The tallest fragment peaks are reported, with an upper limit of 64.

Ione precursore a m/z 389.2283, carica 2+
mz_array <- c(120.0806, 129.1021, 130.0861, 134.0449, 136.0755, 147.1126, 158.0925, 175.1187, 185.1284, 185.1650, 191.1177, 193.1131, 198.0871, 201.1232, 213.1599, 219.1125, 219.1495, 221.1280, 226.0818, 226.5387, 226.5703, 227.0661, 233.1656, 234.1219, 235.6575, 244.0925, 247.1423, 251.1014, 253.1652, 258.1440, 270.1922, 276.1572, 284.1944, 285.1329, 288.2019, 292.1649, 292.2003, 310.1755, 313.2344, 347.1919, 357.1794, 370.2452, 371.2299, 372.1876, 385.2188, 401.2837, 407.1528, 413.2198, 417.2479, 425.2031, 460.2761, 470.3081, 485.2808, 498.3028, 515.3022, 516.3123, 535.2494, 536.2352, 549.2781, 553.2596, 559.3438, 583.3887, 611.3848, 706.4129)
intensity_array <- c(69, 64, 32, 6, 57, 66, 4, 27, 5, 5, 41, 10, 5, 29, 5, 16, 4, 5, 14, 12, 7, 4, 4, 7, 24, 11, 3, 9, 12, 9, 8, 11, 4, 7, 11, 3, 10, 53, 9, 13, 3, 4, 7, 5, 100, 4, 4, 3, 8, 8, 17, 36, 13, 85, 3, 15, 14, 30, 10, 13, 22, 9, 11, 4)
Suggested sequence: AFVLAEK, 0.99
Theoretical neutral mass: 776.4432 Da | Precursor mass error: -1.5 ppm | Intensity explained: 33% | Backbone bonds with an ion: 6 of 6 | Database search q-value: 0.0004 | Species: Fervidobacterium pennivorans | Residues the ladder does not order: none
Annotated peaks:
- imm(F), 120.0806
- y1-H2O, 129.1021
- y1-NH3, 130.0861
- y1, 147.1126
- a2, 191.1177
- b2, 219.1125
- y2-H2O, 258.1440
- y2, 276.1572
- internal VLA, 284.1944
- y3, 347.1919
- y4, 460.2761
- y5, 559.3438
- y6, 706.4129
Probable second peptide in the scan: LRDLIQDYK (3+, m/z 388.55): b2 270.1922, y2 310.1755, b3 385.2188, y3 425.2031, b4 498.3028, y4 553.2596, b5 611.3848

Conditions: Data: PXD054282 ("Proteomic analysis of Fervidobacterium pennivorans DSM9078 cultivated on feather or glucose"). The sample under study is from Fervidobacterium pennivorans DSM 9078. Sample details: strain: DSM 9078; genome: CP003260. Cleavage enzyme: trypsin. Mass spectrometer used: Orbitrap Exploris 480.